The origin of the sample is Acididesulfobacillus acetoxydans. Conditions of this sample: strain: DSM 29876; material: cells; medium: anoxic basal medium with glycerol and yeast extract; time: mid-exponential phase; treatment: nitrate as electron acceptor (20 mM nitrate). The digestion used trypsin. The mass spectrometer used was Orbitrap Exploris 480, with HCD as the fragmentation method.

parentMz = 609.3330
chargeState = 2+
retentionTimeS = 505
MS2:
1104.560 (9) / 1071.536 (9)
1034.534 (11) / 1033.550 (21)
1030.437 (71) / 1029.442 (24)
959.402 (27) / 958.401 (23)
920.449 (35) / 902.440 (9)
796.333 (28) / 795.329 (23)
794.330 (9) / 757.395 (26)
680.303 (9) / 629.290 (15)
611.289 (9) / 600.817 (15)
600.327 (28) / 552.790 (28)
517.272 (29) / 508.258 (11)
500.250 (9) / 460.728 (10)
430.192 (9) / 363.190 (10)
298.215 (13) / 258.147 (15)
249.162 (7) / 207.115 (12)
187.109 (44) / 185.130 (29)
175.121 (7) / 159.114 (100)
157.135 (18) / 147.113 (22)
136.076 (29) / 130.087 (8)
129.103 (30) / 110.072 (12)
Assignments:
y1 147.113
y3 363.190
y4 500.250
y5 629.290
y6 757.395
y7 920.449
y7^2 460.728
y8 1033.550
y8^2 517.272
y9 1104.560
y9^2 552.790
b2 185.130
b3 298.215
b9 1071.536
y1-18 129.103
y1-17 130.087
y5-18 611.289
y7-18 902.440
y8-18^2 508.258
a2 157.135
p-18^2 600.327
p-17^2 600.817
internal KE 258.147
immonium H 110.072
immonium Y 136.076
Likeliest peptide: LALYKEHTDK
Est. probability: 99%
Modified residues: none
Molecular formula: C55H88N14O17
Calculated monoisotopic mass: 1216.6452 Da
Mass error: +5.1 ppm
Share of listed intensity explained: 53%
Bond coverage: 8 of 9
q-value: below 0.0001
Source protein: Glutamate--tRNA ligase (gltX, A0A8S0W6P9)
Species: Acididesulfobacillus acetoxydans
Neutral mass: 1216.651 Da